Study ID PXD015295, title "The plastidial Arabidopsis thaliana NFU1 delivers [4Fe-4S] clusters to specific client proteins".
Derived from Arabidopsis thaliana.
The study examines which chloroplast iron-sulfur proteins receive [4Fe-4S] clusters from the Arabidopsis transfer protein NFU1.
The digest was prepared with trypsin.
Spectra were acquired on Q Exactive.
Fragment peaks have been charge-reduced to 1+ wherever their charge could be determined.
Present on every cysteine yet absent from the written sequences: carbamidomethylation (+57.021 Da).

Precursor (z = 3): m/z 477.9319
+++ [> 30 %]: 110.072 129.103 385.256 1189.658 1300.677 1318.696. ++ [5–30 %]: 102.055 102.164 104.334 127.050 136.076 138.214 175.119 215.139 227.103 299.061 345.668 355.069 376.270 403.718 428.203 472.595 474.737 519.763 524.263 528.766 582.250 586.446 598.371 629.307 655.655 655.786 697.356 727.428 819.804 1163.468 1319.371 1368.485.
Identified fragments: 175.119 (y1+) | 385.256 (y3+) | 598.371 (y5+) | 1189.658 (y10+) | 1318.696 (y11+) | 697.356 (b6+) | 474.737 (b8++) | 524.263 (b9++) | 1300.677 (y11-H2O+) | 215.139 (a2+) | 102.055 (Imm-E) | 110.072 (Imm-H)
Best match: IESRPNHNVPIR
Probability: 99%
Chemical formula: C61H102N22O18
Calculated monoisotopic mass: 1430.7742 Da
Precursor mass error: -0.3 ppm
Bond coverage: 7 of 11
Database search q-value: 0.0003